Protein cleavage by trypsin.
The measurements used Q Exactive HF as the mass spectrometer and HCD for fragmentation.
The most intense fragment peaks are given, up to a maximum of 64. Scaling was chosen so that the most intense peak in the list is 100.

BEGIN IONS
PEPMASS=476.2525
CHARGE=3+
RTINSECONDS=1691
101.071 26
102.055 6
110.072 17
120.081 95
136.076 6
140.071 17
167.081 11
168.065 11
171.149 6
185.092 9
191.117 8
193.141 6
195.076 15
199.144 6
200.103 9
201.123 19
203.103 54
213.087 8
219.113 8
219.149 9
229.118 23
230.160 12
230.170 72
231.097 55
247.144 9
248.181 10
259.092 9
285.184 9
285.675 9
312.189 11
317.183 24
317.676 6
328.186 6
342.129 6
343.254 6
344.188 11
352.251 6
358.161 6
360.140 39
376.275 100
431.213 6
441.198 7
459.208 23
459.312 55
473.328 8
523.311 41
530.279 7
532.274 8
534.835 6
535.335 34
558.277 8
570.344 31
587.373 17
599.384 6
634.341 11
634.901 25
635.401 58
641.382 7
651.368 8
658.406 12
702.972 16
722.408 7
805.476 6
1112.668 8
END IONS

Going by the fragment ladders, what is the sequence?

Charge 3+ and m/z 476.2525 put the neutral mass of the precursor at 1425.736 Da.

y ladder (C-terminus first), start = water + proton (19.018):
y1 376.275: +357.257 = K(+229.16)
y2 523.311: +147.036 = M(+15.99)
y3 651.368: +128.057 = Q
y4 722.408: +71.040 = A
Beyond the last y ion, up to the whole peptide (MH+): 704.33 = an open gap

b ions, from the N-terminus, starting at a proton (1.007):
b2 231.097: +230.090 = possibly E + T, or M + V
b3 360.140: +129.043 = E
b4 459.208: +99.068 = V
b5 558.277: +99.069 = V

Joining the ladders at b 558.277 and y 722.408: 147.07 = F

Putting the steps together: [230.090 Da]EVVFAQM[+15.9949]K[+229.1629]. This is not a full sequence.

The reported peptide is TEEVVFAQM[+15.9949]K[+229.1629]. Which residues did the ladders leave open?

The gap of 230.090 is TE, calculated 230.090.
The peptide's calculated mass is 1425.738 Da.

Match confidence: 99%
Assigned peaks: 101.071: immonium Q, 102.055: immonium E, 120.081: immonium F, 203.103: a2+, 213.087: b2-H2O+, 230.170: cleaved tag, 231.097: b2+, 317.676: y3-NH3++, 328.186: internal-EVV, 342.129: b3-H2O+, 358.161: internal-EEV, 360.140: b3+, 376.275: y1+, 431.213: a4+, 441.198: b4-H2O+, 459.208: b4+, 459.312: y2-CH4SO+, 523.311: y2+, 530.279: a5+, 558.277: b5+, 587.373: y3-CH4SO+, 634.341: y3-NH3+, 651.368: y3+, 658.406: y4-CH4SO+, 722.408: y4+, 805.476: y5-CH4SO+